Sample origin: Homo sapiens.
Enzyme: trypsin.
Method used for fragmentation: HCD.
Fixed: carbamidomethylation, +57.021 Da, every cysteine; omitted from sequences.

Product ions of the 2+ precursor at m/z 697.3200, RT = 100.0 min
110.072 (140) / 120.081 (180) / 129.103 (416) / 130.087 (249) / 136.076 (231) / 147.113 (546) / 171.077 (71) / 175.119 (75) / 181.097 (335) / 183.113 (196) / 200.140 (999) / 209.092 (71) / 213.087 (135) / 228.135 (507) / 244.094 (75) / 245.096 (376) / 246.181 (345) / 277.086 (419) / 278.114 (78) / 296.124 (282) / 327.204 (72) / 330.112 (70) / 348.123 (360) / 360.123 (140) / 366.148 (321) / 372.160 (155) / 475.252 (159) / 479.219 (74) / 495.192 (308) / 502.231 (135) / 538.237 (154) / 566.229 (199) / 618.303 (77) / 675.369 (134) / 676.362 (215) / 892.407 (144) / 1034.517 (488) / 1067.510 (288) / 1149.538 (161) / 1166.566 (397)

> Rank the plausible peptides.
M[+15.9949]PDPDFTVNDVK (almost certain, 99%)

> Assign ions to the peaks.
147.113	y1
246.181	y2
475.252	y4
675.369	y6
1034.517	y9
1149.538	y10
245.096	b2
360.123	b3
129.103	y1-H2O
130.087	y1-NH3
181.097	b2-CH4SO
296.124	b3-CH4SO
120.081	Imm-F